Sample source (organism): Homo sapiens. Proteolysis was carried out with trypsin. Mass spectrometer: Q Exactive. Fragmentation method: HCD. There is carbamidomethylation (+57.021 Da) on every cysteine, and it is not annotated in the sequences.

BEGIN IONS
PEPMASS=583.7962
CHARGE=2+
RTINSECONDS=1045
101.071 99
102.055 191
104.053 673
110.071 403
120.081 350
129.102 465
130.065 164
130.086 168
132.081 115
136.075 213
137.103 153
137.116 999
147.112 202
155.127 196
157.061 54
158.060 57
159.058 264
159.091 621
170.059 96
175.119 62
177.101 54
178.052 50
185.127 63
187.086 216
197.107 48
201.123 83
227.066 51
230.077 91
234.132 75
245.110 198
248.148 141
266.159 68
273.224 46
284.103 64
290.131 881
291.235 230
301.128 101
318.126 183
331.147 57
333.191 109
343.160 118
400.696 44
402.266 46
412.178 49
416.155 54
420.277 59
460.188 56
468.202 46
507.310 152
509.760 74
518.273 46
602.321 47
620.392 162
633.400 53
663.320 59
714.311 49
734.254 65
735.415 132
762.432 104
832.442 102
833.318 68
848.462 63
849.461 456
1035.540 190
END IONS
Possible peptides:
- MWNDLSEK[Label:13C(6)15N(2)]K[Label:13C(6)15N(2)]	0.99
PTMs: a heavy SILAC label on K8 and a heavy SILAC label on K9; Molecular formula: C38[13C]12H79N9[15N]4O16S; Matched intensity: 53%; Bond coverage: 8 of 8; From protein: Nucleolar transcription factor 1 (UBTF, P17480); Protein's organism: Homo sapiens; Precursor neutral mass: 1165.578 Da
Ions assigned: 137.12: y1-H2O | 290.13: a2 | 104.05: Imm-M | 159.09: Imm-W | 849.46: y7 | 291.24: y2 | 155.13: y1 | 102.06: Imm-E | 1035.54: y8 | 318.13: b2 | 620.39: y5 | 507.31: y4 | 735.42: y6 | 343.16: int NDL | 832.44: y7-NH3 | 509.76: y8-NH3²⁺ | 420.28: y3 | 416.16: int WND | 273.22: y2-H2O | 518.27: y8²⁺ | 402.27: y3-H2O